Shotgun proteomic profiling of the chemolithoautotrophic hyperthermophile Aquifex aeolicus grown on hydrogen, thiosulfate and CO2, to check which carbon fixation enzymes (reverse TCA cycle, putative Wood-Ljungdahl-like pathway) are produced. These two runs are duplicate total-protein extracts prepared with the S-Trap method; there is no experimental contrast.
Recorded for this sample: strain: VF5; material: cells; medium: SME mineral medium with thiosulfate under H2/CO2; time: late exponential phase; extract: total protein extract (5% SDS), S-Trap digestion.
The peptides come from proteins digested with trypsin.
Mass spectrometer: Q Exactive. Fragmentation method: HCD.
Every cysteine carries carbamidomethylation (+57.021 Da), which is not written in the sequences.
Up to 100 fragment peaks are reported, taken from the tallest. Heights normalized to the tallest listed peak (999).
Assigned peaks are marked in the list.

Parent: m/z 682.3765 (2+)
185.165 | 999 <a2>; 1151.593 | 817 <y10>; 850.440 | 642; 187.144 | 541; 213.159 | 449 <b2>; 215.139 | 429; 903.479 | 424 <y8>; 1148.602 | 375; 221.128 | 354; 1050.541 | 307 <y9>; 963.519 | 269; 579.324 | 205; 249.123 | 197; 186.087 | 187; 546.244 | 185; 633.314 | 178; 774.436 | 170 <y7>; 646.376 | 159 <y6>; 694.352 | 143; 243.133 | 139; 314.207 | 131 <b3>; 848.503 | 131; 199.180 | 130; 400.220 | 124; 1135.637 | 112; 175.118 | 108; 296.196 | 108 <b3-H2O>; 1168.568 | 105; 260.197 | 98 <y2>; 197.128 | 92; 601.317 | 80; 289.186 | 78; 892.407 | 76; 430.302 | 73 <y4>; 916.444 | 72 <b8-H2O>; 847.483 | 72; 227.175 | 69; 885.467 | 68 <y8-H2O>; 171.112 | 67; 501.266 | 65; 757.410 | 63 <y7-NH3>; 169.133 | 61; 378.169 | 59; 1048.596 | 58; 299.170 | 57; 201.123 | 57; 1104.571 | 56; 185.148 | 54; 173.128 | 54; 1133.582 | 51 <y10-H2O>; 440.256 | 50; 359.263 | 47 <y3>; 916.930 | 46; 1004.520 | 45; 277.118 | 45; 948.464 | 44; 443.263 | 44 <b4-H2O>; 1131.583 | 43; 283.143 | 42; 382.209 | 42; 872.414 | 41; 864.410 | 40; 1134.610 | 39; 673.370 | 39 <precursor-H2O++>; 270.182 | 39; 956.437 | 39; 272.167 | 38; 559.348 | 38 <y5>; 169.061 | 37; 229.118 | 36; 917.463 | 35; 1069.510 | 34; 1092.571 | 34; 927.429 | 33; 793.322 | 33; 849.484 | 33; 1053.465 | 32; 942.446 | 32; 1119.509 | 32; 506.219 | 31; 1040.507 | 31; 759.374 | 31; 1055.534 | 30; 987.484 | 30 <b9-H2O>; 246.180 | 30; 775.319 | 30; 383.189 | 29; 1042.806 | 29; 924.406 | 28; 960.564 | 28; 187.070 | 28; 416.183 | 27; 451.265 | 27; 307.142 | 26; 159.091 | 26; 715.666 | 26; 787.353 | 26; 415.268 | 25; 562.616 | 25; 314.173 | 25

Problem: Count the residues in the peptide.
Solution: It contains 12 residues.

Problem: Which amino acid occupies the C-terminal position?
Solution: Residue: lysine (K).

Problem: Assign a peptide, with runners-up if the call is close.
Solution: VITFEQSEAVLK 99%

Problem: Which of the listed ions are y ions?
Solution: y2, y3, y4, y5, y6, y7, y8, y9 and y10.

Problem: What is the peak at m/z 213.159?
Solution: At m/z 213.159 the ion is b2, which denotes the first 2 residues (VI), charge 1+.

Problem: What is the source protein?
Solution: Activator of (R)-2-hydroxyglutaryl-CoA dehydratase (aq_276, O66632), residues 113 to 124.

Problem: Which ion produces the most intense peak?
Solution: The signal at m/z 185.165 corresponds to a2, namely the first 2 residues (VI), charge 1+, minus CO.